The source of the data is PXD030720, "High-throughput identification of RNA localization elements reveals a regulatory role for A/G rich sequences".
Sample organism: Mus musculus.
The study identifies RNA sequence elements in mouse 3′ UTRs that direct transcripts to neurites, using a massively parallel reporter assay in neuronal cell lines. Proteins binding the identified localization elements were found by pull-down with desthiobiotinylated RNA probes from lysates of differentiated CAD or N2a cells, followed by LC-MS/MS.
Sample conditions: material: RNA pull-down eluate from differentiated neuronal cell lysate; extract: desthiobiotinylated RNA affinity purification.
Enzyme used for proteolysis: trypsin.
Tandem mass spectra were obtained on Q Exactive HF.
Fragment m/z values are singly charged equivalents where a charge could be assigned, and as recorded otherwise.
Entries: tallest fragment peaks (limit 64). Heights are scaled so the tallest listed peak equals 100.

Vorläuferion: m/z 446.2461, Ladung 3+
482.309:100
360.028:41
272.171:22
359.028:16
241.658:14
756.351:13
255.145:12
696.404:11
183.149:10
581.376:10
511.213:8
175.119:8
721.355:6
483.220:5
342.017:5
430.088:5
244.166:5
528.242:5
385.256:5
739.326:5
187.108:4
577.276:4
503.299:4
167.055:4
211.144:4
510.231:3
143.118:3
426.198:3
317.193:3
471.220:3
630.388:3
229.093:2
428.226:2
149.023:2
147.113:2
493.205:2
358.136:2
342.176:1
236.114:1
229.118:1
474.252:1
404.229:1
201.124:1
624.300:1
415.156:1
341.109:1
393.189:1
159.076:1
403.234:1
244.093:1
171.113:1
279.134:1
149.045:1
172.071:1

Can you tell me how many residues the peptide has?
It contains 13 residues.

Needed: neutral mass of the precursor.
A neutral mass of 1335.716 Da follows from (m/z − 1.00728) × 3.

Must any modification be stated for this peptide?
Negative.

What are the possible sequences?
IGGNEGIDVPIPR
Estimated probability: 99%

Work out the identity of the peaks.
143.118 -> a2 | 171.113 -> b2 | 172.071 -> int. GN | 175.119 -> y1 | 183.149 -> int. PI-CO | 201.124 -> int. ID-CO | 211.144 -> int. PI | 229.093 -> int. GGN | 229.118 -> int. ID | 241.658 -> y4^2 | 244.093 -> int. NE | 255.145 -> y2-NH3 | 272.171 -> y2 | 342.176 -> b4 | 358.136 -> int. GGNE | 385.256 -> y3 | 471.220 -> b5 | 482.309 -> y4 | 510.231 -> b6-H2O | 511.213 -> b6-NH3 | 528.242 -> b6 | 581.376 -> y5 | 624.300 -> b7-NH3 | 696.404 -> y6 | 739.326 -> b8-NH3 | 756.351 -> b8

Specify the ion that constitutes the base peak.
The ion y4 gives the peak at m/z 482.309; it corresponds to the last 4 residues (PIPR), charge 1+.